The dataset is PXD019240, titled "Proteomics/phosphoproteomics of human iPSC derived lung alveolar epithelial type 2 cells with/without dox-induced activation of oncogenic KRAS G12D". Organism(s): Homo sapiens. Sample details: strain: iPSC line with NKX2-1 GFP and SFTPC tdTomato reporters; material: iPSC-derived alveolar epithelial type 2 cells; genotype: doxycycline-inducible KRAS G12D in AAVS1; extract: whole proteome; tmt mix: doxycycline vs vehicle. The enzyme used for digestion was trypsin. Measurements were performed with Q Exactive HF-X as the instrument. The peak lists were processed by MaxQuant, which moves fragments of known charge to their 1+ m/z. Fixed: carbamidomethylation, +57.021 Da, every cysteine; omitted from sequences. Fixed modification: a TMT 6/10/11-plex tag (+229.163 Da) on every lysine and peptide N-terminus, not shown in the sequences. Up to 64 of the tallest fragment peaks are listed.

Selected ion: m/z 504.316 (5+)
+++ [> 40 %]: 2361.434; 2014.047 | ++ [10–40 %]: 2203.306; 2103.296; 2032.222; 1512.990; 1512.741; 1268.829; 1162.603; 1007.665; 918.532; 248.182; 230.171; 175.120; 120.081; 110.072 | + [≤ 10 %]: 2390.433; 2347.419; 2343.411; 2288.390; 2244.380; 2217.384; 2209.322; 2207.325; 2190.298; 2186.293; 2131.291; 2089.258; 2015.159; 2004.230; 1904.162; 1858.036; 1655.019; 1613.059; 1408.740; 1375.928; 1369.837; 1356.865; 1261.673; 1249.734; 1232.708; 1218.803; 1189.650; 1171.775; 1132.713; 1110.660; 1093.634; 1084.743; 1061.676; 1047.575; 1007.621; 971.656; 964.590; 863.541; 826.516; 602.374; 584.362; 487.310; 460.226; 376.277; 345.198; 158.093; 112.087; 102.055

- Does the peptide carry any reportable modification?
  Modifications to report: none.

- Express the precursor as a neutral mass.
  The m/z less the proton mass (1.00728), all multiplied by 5, is 2516.544 Da.

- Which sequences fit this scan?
  FKETERPSIKQVIVR
Est. probability: 99%

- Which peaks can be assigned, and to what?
  102.055 → immonium E
112.087 → immonium R-17
120.081 → immonium F
158.093 → y1-17
175.120 → y1
230.171 → tag ion
863.541 → b3
964.590 → b4
971.656 → y6
1084.743 → y7
1093.634 → b5
1171.775 → y8
1232.708 → b6-17
1249.734 → b6
1268.829 → y9
1655.019 → y12
1904.162 → b10
2004.230 → a11
2032.222 → b11
2103.296 → a12
2131.291 → b12
2244.380 → b13

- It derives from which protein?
  Anillin (ANLN, Q9NQW6), residues 681 to 695.

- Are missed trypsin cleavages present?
  2, located after K2 and K10.

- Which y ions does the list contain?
  y1, y6, y7, y8, y9 and y12.

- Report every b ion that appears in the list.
  b3, b4, b5, b6, b10, b11, b12 and b13.